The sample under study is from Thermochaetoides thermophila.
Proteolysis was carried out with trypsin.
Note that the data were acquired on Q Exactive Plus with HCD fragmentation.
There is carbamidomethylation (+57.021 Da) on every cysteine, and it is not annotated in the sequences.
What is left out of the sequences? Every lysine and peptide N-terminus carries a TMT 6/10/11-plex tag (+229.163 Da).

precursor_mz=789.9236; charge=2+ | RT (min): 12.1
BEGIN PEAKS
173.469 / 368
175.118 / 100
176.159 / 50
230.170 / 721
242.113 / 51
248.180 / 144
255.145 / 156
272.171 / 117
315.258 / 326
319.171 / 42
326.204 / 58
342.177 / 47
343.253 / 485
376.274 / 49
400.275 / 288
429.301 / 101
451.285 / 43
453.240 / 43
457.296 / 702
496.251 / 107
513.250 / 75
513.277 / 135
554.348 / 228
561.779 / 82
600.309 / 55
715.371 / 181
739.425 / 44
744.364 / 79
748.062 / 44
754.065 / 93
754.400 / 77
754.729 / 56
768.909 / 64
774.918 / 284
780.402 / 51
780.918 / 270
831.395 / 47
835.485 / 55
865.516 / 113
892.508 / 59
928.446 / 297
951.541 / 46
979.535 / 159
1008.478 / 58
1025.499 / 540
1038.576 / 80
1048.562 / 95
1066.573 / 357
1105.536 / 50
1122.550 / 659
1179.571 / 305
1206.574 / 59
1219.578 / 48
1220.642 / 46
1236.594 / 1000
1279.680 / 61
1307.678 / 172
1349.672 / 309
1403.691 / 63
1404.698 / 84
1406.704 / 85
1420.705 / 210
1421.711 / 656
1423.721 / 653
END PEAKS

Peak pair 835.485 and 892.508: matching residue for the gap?
The two peaks differ by 57.023; this matches glycine (G), residue mass 57.021.

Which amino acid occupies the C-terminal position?
Arginine, R.

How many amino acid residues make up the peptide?
It has 15 residues.

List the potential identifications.
  LGGPPPSGSSPGSPR	confident

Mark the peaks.
1236.594 y_14 | 230.170 intact tag | 457.296 b_3 | 1122.550 y_12 | 1025.499 y_11 | 343.253 b_1 | 1066.573 b_10 | 315.258 a_1 | 1179.571 y_13 | 928.446 y_10 | 400.275 b_2 | 780.918 precursor-H2O++ | 554.348 b_4 | 1307.678 b_13 | 979.535 b_9 | 255.145 y_2-NH3 | 513.277 y_5 | 272.171 y_2 | 496.251 y_5-NH3 | 429.301 a_3 | 175.118 y_1 | 1048.562 b_10-H2O | 561.779 y_12++ | 1038.576 a_10 | 744.364 y_8 | 513.250 y_11++ | 1279.680 a_13 | 892.508 b_8 | 1008.478 y_11-NH3 | 600.309 y_6 | 835.485 b_7 | 242.113 internal PSG | 1219.578 y_14-NH3 | 831.395 y_9 | 342.177 y_3-NH3 | 951.541 a_9 | 1220.642 b_12

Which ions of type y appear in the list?
y1, y2, y5, y6, y8, y9, y10, y11, y12, y13 and y14.

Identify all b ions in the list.
b1, b2, b3, b4, b7, b8, b9, b10, b12 and b13.